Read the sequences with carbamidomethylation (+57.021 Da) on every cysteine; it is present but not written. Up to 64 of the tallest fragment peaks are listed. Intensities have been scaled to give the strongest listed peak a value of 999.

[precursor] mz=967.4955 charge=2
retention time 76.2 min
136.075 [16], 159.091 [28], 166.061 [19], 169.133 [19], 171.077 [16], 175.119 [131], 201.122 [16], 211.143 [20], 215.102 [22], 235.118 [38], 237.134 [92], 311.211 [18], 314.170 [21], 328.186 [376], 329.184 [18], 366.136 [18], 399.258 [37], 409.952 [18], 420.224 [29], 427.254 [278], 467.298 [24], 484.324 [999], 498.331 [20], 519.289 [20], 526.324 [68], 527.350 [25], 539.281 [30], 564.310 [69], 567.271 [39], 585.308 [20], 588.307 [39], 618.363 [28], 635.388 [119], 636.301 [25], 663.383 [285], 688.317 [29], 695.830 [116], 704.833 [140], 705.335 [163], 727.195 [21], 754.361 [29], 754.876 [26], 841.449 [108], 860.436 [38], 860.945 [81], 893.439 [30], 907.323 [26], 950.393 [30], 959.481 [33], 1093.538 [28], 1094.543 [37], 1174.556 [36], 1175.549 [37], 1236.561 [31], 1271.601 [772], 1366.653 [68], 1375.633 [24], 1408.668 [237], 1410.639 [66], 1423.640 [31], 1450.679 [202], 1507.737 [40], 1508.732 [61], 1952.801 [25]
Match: VDLVVHPSMDQNDPLVR
Assignment confidence: secure, 99%
Runners-up: n/a
Modifications: none; Theoretical neutral mass: 1932.9727 Da; Precursor mass error: +1.9 ppm; Matched intensity: 82%; Bonds covered: 9 of 16; Measured neutral mass: 1932.976 Da; Stretches of unproven order: V1-D2, S8-D10, Q11-D13, P14-V16
Assignments: y1 = 175.119, y4 = 484.324, y7 = 841.449, y10 = 1174.556, y11 = 1271.601, y11^2+ = 636.301, y12 = 1408.668, y12^2+ = 704.833, y13 = 1507.737, y13^2+ = 754.361, y15^2+ = 860.436, b2 = 215.102, b3 = 328.186, b4 = 427.254, b5 = 526.324, b6 = 663.383, b10 = 1093.538, b13 = 1450.679, y4-NH3 = 467.298, y12-H2O^2+ = 695.830, a4 = 399.258, a5 = 498.331, a6 = 635.388, internal-PL = 211.143, internal-HP = 235.118, internal-VH = 237.134, y12^2+ iso1 = 705.335, b10 iso1 = 1094.543, y10 iso1 = 1175.549, y13 iso1 = 1508.732

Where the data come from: Sampled organism(s): Homo sapiens. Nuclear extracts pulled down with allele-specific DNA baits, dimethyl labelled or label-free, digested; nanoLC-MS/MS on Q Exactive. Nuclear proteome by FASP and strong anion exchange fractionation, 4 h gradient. Sample conditions: strain: SNU175. The proteins underwent trypsin digestion. Fragmentation technique: HCD.